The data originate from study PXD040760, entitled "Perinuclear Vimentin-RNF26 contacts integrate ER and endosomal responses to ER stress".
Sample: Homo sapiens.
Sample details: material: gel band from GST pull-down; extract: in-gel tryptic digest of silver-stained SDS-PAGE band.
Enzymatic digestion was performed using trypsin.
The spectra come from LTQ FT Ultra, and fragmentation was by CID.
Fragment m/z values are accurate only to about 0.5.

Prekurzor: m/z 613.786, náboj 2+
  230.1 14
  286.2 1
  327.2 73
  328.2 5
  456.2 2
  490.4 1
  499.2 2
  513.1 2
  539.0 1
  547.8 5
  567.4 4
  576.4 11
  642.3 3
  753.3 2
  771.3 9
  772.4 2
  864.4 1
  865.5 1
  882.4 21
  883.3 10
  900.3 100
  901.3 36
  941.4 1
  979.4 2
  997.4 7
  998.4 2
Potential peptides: {"ERLNEEEPPGG": 0.99}
Elemental formula: C50H79N15O21; Monoisotopic mass: 1225.5575 Da; Backbone bonds with an ion: 7 of 10; Source protein: E3 ubiquitin-protein ligase RNF26 (RNF26, Q9BY78); Location: 354-364; Protein's organism: Homo sapiens; Measured neutral mass: 1225.557 Da
Peak annotations:
  230.1 14 <y3+>
  286.2 1 <b2+>
  327.2 73 <y4+>
  328.2 5 <n/a>
  456.2 2 <y5+>
  490.4 1 <n/a>
  499.2 2 <b8++>
  513.1 2 <n/a>
  539.0 1 <n/a>
  547.8 5 <b9++>
  567.4 4 <n/a>
  576.4 11 <b10++>
  642.3 3 <b5+>
  753.3 2 <b6-H2O+>
  771.3 9 <b6+>
  772.4 2 <b6+ M+1>
  864.4 1 <n/a>
  865.5 1 <n/a>
  882.4 21 <b7-H2O+>
  883.3 10 <n/a>
  900.3 100 <b7+>
  901.3 36 <b7+ M+1>
  941.4 1 <y9+>
  979.4 2 <b8-H2O+>
  997.4 7 <b8+>
  998.4 2 <b8+ M+1>